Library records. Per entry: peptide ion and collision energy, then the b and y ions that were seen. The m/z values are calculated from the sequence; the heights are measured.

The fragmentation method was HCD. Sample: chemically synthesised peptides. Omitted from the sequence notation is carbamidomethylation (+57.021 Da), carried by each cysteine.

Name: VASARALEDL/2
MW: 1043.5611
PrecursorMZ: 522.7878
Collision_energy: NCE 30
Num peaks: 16
132.102 24 y1
171.113 48 b2
247.129 35 y2
258.145 2 b3
335.206 3 b7^2+
376.171 3 y3
457.241 5 b9^2+
485.283 4 b5
556.320 5 b6
669.404 18 b7
716.394 5 y6
787.431 10 y7
798.447 41 b8
874.463 100 y8
913.474 34 b9
945.500 43 y9

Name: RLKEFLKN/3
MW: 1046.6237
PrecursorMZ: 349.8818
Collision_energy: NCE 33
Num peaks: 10
133.061 73 y1
261.156 82 y2
264.169 52 b4^2+
270.192 99 b2
337.703 15 b5^2+
374.240 24 y3
398.287 100 b3
527.330 56 b4
674.398 39 b5
787.482 15 b6

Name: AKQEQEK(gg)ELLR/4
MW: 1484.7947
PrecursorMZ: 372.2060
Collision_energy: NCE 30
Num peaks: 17
144.605 1 y2^2+
175.119 60 y1
200.139 23 b2
201.147 4 y3^2+
229.124 3 b4^2+
288.203 100 y2
293.153 4 b5^2+
328.198 15 b3
386.737 7 y5^2+
401.287 88 y3
429.561 1 y9^3+
457.241 13 b4
530.330 95 y4
579.809 2 y8^2+
585.299 5 b5
714.342 6 b6
772.468 4 y5